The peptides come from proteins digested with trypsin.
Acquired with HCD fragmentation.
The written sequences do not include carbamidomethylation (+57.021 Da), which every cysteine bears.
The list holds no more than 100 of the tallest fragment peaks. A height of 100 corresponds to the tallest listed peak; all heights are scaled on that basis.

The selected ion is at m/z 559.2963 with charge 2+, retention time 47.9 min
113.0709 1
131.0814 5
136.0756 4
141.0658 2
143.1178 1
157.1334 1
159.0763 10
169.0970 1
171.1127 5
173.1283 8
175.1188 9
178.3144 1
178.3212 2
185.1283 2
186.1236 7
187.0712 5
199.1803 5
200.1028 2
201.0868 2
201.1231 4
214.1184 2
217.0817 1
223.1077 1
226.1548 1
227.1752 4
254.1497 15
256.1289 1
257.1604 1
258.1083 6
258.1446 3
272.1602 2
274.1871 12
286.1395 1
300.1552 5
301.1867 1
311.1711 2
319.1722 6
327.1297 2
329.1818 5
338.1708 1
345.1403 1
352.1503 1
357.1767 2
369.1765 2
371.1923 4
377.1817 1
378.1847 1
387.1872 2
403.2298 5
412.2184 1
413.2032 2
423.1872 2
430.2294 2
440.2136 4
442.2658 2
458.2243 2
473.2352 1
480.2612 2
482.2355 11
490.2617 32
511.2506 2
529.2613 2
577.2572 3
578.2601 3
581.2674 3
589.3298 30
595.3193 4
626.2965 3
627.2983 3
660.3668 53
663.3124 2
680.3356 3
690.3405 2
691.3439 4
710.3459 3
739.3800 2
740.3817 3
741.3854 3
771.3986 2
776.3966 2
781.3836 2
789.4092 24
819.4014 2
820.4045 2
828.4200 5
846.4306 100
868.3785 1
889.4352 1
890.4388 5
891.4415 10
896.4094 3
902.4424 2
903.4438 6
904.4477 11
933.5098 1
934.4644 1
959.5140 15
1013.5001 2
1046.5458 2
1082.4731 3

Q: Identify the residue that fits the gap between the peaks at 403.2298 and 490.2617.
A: Here the gap is 87.0319, a match for serine (S) with its residue mass of 87.0320.

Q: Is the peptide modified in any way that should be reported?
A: No modification to report.

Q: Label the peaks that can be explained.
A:
175.12  y1 +R
274.19  y2 +V
403.23  y3 +E
490.26  y4 +S
589.33  y5 +V
660.37  y6 +A
789.41  y7 +E
846.43  y8 +G
959.51  y9 +L
480.26  y9^2
1046.55  y10 +S
159.08  b2 +AS
272.16  b3 +L
329.18  b4 +G
458.22  b5 +E
529.26  b6 +A
257.16  y2-NH3
473.24  y4-NH3
771.40  y7-H2O
828.42  y8-H2O
141.07  b2-H2O
254.15  b3-H2O
311.17  b4-H2O
440.21  b5-H2O
511.25  b6-H2O
131.08  a2
301.19  a4
430.23  a5
143.12  internal LG-CO
171.11  internal LG
173.13  internal SL-CO
187.07  internal GE
201.09  internal EA
201.12  internal SL
217.08  internal SE
258.11  internal GEA
258.14  internal SLG
300.16  internal LGE
357.18  internal GEAV
371.19  internal LGEA
387.19  internal SLGE

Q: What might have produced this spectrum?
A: ASLGEAVSEVR
Chance of being right: 0.99
Other contenders: n/a

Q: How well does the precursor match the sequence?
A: The error is +0.5 ppm, given a calculated m/z of 559.2960.

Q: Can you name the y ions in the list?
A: y1, y2, y3, y4, y5, y6, y7, y8, y9 and y10.